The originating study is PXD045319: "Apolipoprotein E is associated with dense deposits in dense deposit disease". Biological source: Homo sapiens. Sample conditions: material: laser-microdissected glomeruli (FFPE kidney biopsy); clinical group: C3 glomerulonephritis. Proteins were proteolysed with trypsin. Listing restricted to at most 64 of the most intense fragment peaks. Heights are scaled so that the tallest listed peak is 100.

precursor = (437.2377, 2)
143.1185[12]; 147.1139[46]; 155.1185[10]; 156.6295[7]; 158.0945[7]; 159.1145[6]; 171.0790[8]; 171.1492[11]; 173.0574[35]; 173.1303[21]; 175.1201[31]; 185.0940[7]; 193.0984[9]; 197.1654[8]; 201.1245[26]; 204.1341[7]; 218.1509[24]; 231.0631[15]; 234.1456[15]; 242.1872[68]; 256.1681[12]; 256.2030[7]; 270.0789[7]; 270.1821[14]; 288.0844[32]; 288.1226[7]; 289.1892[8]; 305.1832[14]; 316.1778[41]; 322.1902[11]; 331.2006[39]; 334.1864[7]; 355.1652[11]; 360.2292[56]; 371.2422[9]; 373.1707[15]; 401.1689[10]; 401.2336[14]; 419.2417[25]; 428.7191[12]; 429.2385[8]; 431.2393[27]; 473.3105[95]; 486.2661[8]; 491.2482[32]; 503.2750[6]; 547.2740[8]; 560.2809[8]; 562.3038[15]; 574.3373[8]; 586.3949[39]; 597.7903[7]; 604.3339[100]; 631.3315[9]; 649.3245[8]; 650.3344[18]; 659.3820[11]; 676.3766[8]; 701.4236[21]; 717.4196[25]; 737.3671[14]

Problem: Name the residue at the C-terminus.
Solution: Lysine, symbol K.

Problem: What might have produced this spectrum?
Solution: GN(+0.98)DIIAAAK (confidence 0.98)

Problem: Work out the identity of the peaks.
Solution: 473.3105 [y5], 360.2292 [y4], 147.1139 [y1], 586.3949 [y6], 173.0574 [b2], 288.0844 [b3], 201.1245 [y2-17], 218.1509 [y2], 701.4236 [y7], 256.1681 [int IAA], 401.1689 [b4], 289.1892 [y3]

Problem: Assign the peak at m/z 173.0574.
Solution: The signal at m/z 173.0574 corresponds to b2, namely the first 2 residues (GN), charge 1+.

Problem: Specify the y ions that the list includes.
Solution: y1, y2, y3, y4, y5, y6 and y7.